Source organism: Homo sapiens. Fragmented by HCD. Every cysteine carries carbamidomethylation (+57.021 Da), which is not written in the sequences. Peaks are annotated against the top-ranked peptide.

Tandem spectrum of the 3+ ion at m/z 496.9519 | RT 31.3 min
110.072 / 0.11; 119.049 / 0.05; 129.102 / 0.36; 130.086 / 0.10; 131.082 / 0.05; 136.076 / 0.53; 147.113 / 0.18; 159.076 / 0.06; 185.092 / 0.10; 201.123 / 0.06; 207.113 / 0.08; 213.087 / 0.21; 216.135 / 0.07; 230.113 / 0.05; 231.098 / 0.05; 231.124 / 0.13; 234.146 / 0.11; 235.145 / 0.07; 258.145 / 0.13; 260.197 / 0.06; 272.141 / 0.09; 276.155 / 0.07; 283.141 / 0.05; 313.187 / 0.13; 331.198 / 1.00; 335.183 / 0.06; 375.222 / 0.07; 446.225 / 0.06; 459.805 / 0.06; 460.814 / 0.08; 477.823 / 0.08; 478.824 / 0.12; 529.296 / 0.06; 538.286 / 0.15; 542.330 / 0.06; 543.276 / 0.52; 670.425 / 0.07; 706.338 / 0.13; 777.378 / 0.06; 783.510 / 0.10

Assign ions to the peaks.
  129.102 y1-H2O+
  130.086 y1-NH3+
  131.082 internal AS-CO
  136.076 imm Y
  147.113 y1+
  159.076 internal AS
  185.092 internal PS
  213.087 internal PD
  216.135 y2-H2O+
  230.113 internal ASA
  234.146 y2+
  272.141 y5++
  313.187 y3-H2O+
  331.198 y3+
  446.225 y4+
  543.276 y5+
  706.338 y6+
  777.378 y7+
  783.510 b8+

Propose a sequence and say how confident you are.
1. LKKLASAAYPDPSK (near certain, 99%)

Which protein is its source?
Tyrosine--tRNA ligase, cytoplasmic (YARS1, P54577), residues 333 to 346.

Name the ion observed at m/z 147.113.
At m/z 147.113 the ion is y1+, which denotes the last residue (K), charge 1+.

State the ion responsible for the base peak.
It is y3+ at m/z 331.198: the last 3 residues (PSK), charge 1+.